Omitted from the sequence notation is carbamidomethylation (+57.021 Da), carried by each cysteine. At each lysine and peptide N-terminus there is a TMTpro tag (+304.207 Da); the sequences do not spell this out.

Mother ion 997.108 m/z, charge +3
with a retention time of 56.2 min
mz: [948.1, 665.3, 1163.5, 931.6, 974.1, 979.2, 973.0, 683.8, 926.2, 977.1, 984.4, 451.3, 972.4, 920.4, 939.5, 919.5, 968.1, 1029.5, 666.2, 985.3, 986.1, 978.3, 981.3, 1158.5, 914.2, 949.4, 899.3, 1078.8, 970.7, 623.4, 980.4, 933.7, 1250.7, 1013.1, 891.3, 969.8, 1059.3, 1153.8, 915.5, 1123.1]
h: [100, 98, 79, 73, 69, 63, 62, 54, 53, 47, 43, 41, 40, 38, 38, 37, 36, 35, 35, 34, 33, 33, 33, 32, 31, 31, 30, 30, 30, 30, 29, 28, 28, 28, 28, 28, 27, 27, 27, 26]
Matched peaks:
665.3: b3
451.3: y1
666.2: b3 13C
623.4: y3
933.7: y13^2+
1013.1: b15-H3PO4^2+
891.3: b5
Top candidate: M[+15.9949]NVPETMNEVLDM[+15.9949]S[+79.9663]DDEGDK
Confidence: more likely than not, 80%
Close rivals: none of these [less likely, 20%]
Observed mass: 2988.302 Da

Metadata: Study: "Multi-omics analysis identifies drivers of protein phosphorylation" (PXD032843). This one is from Mus musculus. Recorded for this sample: strain: Collaborative Cross strains (mixed in multiplex); material: kidney; treatment: fasted 6 hours; extract: Fe-NTA phosphopeptide enrichment; multiplexed samples: male and female mice of 58 Collaborative Cross strains plus pooled reference. The digesting enzyme was Lys-C. Fragmentation | CID. The fragment scans are low resolution (about ±0.5 m/z).